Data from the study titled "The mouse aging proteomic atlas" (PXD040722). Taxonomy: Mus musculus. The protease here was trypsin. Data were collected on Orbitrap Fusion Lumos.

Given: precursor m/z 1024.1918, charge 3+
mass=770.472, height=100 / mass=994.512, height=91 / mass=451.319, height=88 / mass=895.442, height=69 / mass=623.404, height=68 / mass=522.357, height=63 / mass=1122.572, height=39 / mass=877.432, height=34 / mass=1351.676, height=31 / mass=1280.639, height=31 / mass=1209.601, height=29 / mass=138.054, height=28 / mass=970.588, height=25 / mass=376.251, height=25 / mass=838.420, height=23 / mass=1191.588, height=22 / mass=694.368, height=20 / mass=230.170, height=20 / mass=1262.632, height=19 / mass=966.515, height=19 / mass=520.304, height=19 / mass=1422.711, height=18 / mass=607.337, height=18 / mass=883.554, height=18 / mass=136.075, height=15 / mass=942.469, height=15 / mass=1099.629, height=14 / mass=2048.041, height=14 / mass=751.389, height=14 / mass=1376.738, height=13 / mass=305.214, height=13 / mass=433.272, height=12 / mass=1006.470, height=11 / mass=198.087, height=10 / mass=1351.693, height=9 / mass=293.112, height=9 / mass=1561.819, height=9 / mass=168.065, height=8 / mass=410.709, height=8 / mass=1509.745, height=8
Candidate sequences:
  [+304.2071]-AGSSSGSGVQSAAASGQGGYESIFTAK[+304.2071]: high, 99%
Modified residues: a TMTpro tag on the N-terminus and a TMTpro tag on K27 | Chemical formula: C118[13C]14H210N32[15N]4O47 | Calculated mass: 3069.5500 Da | Mass error: +1.2 ppm | Explained intensity: 89% | Bond coverage: 23 of 26 | Source protein: Filaggrin (Flg, A0A0A6YY62) | Taxon: Mus musculus | Neutral mass: 3069.554 Da
Marked peaks: 770.472 (y4), 994.512 (b9), 451.319 (y1), 895.442 (b8), 623.404 (y3), 522.357 (y2), 1122.572 (b10), 877.432 (b8-H2O), 1351.676 (b13), 1280.639 (b12), 1209.601 (b11), 970.588 (y6), 376.251 (b1), 838.420 (b7), 1191.588 (b11-H2O), 694.368 (b5), 1262.632 (b12-H2O), 966.515 (a9), 520.304 (b3), 1422.711 (b14), 607.337 (b4), 883.554 (y5), 136.075 (imm. Y), 1099.629 (y7), 751.389 (b6), 1376.738 (y10), 305.214 (whole tag), 433.272 (b2), 293.112 (int. YE), 1561.819 (y12), 1509.745 (b15)